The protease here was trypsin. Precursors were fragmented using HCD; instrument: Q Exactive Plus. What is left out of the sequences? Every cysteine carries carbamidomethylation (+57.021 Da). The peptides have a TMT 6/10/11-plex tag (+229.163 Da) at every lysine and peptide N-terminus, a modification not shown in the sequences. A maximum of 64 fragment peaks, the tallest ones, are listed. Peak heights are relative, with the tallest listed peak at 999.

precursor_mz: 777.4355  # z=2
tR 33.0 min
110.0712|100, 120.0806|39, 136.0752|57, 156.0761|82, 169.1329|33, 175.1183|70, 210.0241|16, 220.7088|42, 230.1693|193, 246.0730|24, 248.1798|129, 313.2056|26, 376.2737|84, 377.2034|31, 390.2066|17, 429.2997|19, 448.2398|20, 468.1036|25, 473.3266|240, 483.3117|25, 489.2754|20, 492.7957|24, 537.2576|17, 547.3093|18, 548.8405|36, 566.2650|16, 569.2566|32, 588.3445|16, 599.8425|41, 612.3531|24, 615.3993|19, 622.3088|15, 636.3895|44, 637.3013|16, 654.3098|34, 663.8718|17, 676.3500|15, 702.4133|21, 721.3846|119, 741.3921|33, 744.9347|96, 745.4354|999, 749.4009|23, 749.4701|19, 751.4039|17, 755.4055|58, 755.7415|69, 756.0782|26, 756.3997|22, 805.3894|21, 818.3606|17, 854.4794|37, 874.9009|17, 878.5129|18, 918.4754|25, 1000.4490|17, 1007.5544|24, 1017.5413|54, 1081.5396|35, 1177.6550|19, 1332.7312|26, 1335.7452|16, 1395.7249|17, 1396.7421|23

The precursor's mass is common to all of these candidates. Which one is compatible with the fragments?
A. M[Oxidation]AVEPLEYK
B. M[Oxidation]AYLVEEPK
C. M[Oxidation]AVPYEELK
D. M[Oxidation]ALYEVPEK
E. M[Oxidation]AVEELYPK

Answer: E (M[Oxidation]AVEELYPK).

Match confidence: 0.99
Ion assignments:
136.0752: Y immonium
230.1693: intact tag
376.2737: y1
377.2034: b1
448.2398: b2
473.3266: y2
483.3117: b3-64
547.3093: b3
612.3531: b4-64
636.3895: y3
676.3500: b4
741.3921: b5-64
745.4354: prec-64^2
749.4701: y4
805.3894: b5
854.4794: b6-64
878.5129: y5
918.4754: b6
1007.5544: y6
1017.5413: b7-64
1081.5396: b7
1177.6550: y8